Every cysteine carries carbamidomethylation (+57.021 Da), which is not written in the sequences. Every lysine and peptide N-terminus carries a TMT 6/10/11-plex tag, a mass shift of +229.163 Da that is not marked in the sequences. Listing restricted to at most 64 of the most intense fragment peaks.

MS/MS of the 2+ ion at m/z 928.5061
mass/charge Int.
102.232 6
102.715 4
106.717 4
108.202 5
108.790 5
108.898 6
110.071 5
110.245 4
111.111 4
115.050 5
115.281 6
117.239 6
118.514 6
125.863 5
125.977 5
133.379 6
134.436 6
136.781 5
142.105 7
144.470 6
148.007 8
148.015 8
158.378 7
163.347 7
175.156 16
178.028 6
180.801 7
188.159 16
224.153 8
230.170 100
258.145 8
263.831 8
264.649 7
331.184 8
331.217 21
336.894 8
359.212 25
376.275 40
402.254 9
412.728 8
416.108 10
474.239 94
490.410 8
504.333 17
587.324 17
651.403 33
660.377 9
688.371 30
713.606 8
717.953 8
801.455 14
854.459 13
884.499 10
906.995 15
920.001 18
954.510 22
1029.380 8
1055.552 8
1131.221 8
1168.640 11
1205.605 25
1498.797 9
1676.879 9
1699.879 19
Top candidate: EDLTLTTSDFQK (very high, 99%)
Mods: only the fixed ones
Elemental formula: C76[13C]8H136N16[15N]2O28
Theoretical neutral mass: 1854.9981 Da
Error: -0.2 ppm
Matched intensity: 56%
Bonds covered: 9 of 11
Protein's organism: Mus musculus
Residues the ladder does not order: T7-D9
Annotated peaks:
| m/z | ion |
|---|---|
| 230.17 | tag ion |
| 331.22 | a1 |
| 359.21 | b1 |
| 376.28 | y1 |
| 474.24 | b2 |
| 504.33 | y2 |
| 587.32 | b3 |
| 651.40 | y3 |
| 660.38 | a4 |
| 688.37 | b4 |
| 801.46 | b5 |
| 884.50 | b6-H2O |
| 954.51 | y6 |
| 1055.55 | y7 |
| 1168.64 | y8 |
| 1205.61 | b9 |

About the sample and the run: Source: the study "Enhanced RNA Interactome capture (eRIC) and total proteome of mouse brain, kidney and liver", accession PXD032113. The sample is from Mus musculus. Experimental condition: strain: C57BL/6J; genotype: wild type. Cleavage enzyme: trypsin. Acquired on Orbitrap Fusion Lumos.